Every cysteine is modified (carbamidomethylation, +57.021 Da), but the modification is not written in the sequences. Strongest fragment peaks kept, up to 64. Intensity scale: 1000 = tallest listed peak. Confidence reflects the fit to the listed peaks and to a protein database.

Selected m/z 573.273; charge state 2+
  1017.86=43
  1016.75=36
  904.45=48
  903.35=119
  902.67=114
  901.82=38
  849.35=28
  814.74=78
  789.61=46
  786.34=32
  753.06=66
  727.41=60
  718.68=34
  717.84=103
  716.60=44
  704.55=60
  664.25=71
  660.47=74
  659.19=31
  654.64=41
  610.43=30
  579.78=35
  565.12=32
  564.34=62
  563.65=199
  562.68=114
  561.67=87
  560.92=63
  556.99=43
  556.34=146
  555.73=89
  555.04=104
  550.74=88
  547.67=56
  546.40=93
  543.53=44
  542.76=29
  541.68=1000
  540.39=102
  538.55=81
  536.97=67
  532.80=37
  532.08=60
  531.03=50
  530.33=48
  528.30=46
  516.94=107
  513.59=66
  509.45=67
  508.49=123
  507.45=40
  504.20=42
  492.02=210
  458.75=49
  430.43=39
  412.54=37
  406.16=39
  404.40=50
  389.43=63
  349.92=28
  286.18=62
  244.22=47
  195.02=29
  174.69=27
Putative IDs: no reliable match
Neutral mass: 1144.531 Da

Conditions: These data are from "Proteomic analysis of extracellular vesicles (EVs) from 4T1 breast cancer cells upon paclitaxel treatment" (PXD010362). Organism of origin: Mus musculus. Experimental condition: strain: 4T1; material: extracellular vesicles; treatment: paclitaxel; time: 72 h; medium: EV-depleted medium with 5% FBS. Recorded on LTQ Orbitrap Elite. The fragment scans are low resolution (about ±0.5 m/z).